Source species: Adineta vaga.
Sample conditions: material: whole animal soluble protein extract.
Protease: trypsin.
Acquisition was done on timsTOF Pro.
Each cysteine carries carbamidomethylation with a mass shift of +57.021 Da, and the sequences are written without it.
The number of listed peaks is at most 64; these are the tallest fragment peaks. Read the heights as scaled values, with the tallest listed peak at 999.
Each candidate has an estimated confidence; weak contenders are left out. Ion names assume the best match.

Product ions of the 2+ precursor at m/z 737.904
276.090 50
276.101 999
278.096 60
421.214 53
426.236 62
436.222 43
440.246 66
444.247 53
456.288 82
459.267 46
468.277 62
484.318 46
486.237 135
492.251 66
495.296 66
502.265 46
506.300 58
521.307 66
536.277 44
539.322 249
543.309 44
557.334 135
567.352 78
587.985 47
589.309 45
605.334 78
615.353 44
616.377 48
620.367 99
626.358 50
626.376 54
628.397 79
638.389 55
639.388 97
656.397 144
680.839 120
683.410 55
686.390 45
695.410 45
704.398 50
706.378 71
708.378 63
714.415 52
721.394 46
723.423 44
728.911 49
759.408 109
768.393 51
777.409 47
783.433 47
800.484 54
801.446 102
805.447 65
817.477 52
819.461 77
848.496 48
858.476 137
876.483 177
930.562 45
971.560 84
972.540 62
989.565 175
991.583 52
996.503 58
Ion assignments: 276.101 -> y2+ +PC, 486.237 -> y4+ +PI, 557.334 -> b6+, 656.397 -> b7+ +V, 819.461 -> b8+ +Y, 876.483 -> b9+ +G, 989.565 -> b10+ +I, 539.322 -> b6-H2O+, 638.389 -> b7-H2O+, 801.446 -> b8-H2O+, 858.476 -> b9-H2O+, 971.560 -> b10-H2O+
Sequence: VIATATVYGIPIPC
Confidence in the match: very strong
PTMs: only the fixed ones
Molecular formula: C68H111N15O19S
Theoretical neutral mass: 1473.7901 Da
Bond coverage: 6 of 13
Peptide ends: one end was not made by the enzyme
Order not shown by the fragments: V1-T6, P11-I12, P13-C14